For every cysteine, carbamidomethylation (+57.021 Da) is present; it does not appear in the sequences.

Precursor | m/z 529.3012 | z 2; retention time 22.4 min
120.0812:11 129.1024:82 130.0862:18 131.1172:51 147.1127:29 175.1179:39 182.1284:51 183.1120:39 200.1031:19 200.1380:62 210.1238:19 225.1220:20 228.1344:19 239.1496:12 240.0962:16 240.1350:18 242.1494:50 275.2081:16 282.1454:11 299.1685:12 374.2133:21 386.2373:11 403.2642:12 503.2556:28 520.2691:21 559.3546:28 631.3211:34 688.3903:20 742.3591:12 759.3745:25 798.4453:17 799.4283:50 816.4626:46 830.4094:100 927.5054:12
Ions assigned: {"147.1127": "y1 +K", "275.2081": "y2 +K", "403.2642": "y3 +Q", "559.3546": "y5 +GV", "688.3903": "y6 +E", "816.4626": "y7 +Q", "242.1494": "b2 +LQ", "129.1024": "y1-H2O", "130.0862": "y1-NH3", "386.2373": "y3-NH3", "798.4453": "y7-H2O", "799.4283": "y7-NH3", "927.5054": "y8-NH3", "225.1220": "b2-NH3"}
Candidate sequences:
1. LQQEGVQKK - near certain, 99%
Modifications: none | Elemental formula: C45H80N14O15 | Intensity explained: 40% | Backbone bonds with an ion: 6 of 8 | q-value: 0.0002 | From protein: Kinectin 1 (Ktn1, A0A8I6A4W2) | Position in protein: 471-479 | Organism: Rattus norvegicus | Precursor neutral mass: 1056.588 Da | Residues the ladder does not order: L1-Q2, G5-V6

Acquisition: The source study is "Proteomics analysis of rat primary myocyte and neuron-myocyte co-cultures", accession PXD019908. Organism(s): Rattus norvegicus. Digest: trypsin. Spectrometer: Q Exactive.